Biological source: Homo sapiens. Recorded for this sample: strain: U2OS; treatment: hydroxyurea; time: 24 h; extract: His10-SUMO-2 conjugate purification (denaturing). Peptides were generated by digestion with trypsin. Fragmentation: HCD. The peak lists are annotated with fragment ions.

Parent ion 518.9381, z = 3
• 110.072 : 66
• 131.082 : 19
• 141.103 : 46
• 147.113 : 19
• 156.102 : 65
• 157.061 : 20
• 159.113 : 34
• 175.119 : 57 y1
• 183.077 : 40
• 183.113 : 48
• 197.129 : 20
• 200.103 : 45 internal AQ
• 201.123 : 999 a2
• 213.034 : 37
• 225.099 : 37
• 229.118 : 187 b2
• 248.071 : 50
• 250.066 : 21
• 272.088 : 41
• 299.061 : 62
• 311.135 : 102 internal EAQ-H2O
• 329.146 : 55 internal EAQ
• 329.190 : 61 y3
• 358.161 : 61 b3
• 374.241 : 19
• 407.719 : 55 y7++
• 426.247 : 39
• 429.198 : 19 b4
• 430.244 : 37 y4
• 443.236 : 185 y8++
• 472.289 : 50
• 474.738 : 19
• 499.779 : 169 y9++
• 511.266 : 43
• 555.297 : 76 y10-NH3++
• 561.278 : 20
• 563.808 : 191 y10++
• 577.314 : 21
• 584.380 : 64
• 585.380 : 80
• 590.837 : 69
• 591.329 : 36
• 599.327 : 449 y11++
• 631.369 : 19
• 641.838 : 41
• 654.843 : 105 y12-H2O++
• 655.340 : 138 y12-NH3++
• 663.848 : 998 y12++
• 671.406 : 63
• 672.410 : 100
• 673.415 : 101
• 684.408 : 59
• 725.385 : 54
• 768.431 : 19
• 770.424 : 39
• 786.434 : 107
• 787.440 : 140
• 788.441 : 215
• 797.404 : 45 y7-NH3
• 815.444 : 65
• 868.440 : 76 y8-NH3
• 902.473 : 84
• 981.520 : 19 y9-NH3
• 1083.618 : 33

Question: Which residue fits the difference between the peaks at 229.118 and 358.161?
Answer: The separation is 129.043, consistent with glutamate (E) at residue mass 129.043.

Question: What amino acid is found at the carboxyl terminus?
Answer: R = arginine.

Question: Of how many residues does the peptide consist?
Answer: Peptide length = 14 residues.

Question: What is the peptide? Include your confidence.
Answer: DIEAQIANNRTPGR (firm, 99%)

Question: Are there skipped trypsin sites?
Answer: 1, on the C-terminal side of R10.

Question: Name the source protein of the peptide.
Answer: Zinc finger CCHC domain-containing protein 7 (ZCCHC7, Q8N3Z6), residues 216 to 229.